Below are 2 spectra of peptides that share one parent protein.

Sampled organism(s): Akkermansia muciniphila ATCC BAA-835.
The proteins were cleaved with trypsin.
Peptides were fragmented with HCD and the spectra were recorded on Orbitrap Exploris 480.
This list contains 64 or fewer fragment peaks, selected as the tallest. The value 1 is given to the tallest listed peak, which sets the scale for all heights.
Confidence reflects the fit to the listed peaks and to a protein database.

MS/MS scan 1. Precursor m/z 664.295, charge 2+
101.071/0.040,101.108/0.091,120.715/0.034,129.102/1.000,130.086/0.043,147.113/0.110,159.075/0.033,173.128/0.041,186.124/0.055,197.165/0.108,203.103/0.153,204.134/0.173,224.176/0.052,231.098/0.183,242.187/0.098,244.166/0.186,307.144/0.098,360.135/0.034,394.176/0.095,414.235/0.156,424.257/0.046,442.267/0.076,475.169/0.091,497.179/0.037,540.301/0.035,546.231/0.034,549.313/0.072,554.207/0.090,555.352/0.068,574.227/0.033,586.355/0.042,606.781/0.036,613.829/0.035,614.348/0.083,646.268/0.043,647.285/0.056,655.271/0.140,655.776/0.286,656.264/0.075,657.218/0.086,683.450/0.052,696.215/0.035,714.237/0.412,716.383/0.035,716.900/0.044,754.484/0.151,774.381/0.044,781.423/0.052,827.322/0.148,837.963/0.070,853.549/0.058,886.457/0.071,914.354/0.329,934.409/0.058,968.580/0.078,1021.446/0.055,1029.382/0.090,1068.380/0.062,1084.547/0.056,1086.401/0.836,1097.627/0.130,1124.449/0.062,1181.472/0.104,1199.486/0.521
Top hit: KLGDSLGCGCSCGK, 0.99
Fragment matches:
101.071/0.040 "n/a",101.108/0.091 "a1",120.715/0.034 "n/a",129.102/1.000 "y1-H2O",130.086/0.043 "y1-NH3",147.113/0.110 "y1",159.075/0.033 "n/a",173.128/0.041 "n/a",186.124/0.055 "y2-H2O",197.165/0.108 "n/a",203.103/0.153 "n/a",204.134/0.173 "y2",224.176/0.052 "b2-H2O",231.098/0.183 "n/a",242.187/0.098 "b2",244.166/0.186 "n/a",307.144/0.098 "y3",360.135/0.034 "n/a",394.176/0.095 "y4",414.235/0.156 "b4",424.257/0.046 "n/a",442.267/0.076 "n/a",475.169/0.091 "n/a",497.179/0.037 "n/a",540.301/0.035 "n/a",546.231/0.034 "n/a",549.313/0.072 "n/a",554.207/0.090 "y6",555.352/0.068 "n/a",574.227/0.033 "n/a",586.355/0.042 "a6",606.781/0.036 "n/a",613.829/0.035 "n/a",614.348/0.083 "b6",646.268/0.043 "n/a",647.285/0.056 "n/a",655.271/0.140 "n/a",655.776/0.286 "precursor-NH3^2",656.264/0.075 "n/a",657.218/0.086 "y7",683.450/0.052 "n/a",696.215/0.035 "n/a",714.237/0.412 "y8",716.383/0.035 "n/a",716.900/0.044 "n/a",754.484/0.151 "n/a",774.381/0.044 "b8",781.423/0.052 "n/a",827.322/0.148 "y9",837.963/0.070 "n/a",853.549/0.058 "n/a",886.457/0.071 "n/a",914.354/0.329 "y10",934.409/0.058 "b10",968.580/0.078 "n/a",1021.446/0.055 "b11",1029.382/0.090 "y11",1068.380/0.062 "n/a",1084.547/0.056 "n/a",1086.401/0.836 "y12",1097.627/0.130 "n/a",1124.449/0.062 "b12",1181.472/0.104 "b13",1199.486/0.521 "y13"
Probably co-isolated: TEEDVAKLPTPK/2 at m/z 664.36, with b2 231.098, y2 244.166, y4 442.267, b4 475.169, y5 555.352, y6 683.450, y7 754.484, y8 853.549, b8 886.457, y9 968.580, b10 1084.547, y10 1097.627

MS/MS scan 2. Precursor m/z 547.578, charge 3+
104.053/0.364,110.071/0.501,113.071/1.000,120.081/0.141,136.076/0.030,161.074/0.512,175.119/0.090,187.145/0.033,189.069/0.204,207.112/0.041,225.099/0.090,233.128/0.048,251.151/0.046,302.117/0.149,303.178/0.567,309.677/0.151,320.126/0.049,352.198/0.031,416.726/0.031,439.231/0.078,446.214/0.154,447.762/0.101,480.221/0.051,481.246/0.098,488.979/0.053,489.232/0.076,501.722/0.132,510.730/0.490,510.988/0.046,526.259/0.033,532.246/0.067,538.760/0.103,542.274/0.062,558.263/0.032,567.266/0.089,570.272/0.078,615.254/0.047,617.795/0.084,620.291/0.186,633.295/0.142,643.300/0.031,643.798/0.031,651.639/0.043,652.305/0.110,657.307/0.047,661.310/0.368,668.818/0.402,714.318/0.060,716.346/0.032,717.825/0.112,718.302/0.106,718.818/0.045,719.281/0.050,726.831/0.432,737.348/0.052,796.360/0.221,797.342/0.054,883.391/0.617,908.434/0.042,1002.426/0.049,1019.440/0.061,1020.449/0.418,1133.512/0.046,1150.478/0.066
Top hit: GMMSTIHSYTNDQR, 0.99
Fragment matches:
104.053/0.364 "immonium M",110.071/0.501 "immonium H",113.071/1.000 "n/a",120.081/0.141 "n/a",136.076/0.030 "immonium Y",161.074/0.512 "a2",175.119/0.090 "y1",187.145/0.033 "n/a",189.069/0.204 "b2",207.112/0.041 "n/a",225.099/0.090 "internal HS",233.128/0.048 "n/a",251.151/0.046 "internal IH",302.117/0.149 "internal MST-H2O",303.178/0.567 "y2",309.677/0.151 "n/a",320.126/0.049 "internal MST",352.198/0.031 "internal TIH",416.726/0.031 "n/a",439.231/0.078 "internal STIH",446.214/0.154 "n/a",447.762/0.101 "n/a",480.221/0.051 "n/a",481.246/0.098 "n/a",488.979/0.053 "n/a",489.232/0.076 "n/a",501.722/0.132 "y8-H2O^2",510.730/0.490 "y8^2",510.988/0.046 "n/a",526.259/0.033 "n/a",532.246/0.067 "y4",538.760/0.103 "n/a",542.274/0.062 "n/a",558.263/0.032 "y9-H2O^2",567.266/0.089 "y9^2",570.272/0.078 "n/a",615.254/0.047 "n/a",617.795/0.084 "y10^2",620.291/0.186 "n/a",633.295/0.142 "y5",643.300/0.031 "n/a",643.798/0.031 "n/a",651.639/0.043 "n/a",652.305/0.110 "y11-H2O^2",657.307/0.047 "n/a",661.310/0.368 "y11^2",668.818/0.402 "n/a",714.318/0.060 "n/a",716.346/0.032 "n/a",717.825/0.112 "y12-H2O^2",718.302/0.106 "n/a",718.818/0.045 "n/a",719.281/0.050 "n/a",726.831/0.432 "y12^2",737.348/0.052 "n/a",796.360/0.221 "y6",797.342/0.054 "n/a",883.391/0.617 "y7",908.434/0.042 "n/a",1002.426/0.049 "n/a",1019.440/0.061 "n/a",1020.449/0.418 "y8",1133.512/0.046 "n/a",1150.478/0.066 "n/a"

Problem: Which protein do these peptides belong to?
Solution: Glyceraldehyde-3-phosphate dehydrogenase (Amuc_1417, B2UKW7).

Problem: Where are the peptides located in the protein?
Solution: GMMSTIHSYTNDQR (172-185), KLGDSLGCGCSCGK (328-341).

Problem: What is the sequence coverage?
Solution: 28 of 341 residues (8%).